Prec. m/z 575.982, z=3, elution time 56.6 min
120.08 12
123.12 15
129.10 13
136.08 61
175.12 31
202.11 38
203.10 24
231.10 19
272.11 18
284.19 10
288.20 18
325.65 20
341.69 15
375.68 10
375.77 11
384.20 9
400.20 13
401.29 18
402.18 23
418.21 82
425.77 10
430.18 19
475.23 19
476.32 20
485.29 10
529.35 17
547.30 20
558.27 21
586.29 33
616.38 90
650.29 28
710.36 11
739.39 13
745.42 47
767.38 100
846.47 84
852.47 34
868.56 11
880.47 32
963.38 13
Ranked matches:
1. LRYNYGITESQLLR: secure, 99%
Modified residues: none | Chemical formula: C77H124N22O23 | Monoisotopic mass: 1724.9210 Da | Protein match: Small ribosomal subunit protein uS4c (rps4, D1J700) | Location: 52-65 | Organism: Ectocarpus siliculosus | Residues whose order the peaks leave open: L1-N4
Ions assigned: 175.12 is y1, 288.20 is y2, 401.29 is y3, 529.35 is y4, 616.38 is y5, 745.42 is y6, 846.47 is y7, 547.30 is b4, 710.36 is b5, 767.38 is b6, 384.20 is b6^2, 880.47 is b7, 375.68 is b6-NH3^2, 739.39 is a6, 852.47 is a7, 203.10 is int(TE-CO), 231.10 is int(TE), 136.08 is Y immonium

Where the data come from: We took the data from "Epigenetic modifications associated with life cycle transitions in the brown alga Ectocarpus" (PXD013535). The biological source of the sample is Ectocarpus siliculosus. The sample: strain: Ec32; material: histones from isolated nuclei; extract: acid-extracted histones, SDS-PAGE gel band, protease digest. Peptides were generated by digestion with trypsin. Mass spectrometer: Q Exactive HF-X. Fragmentation method: HCD.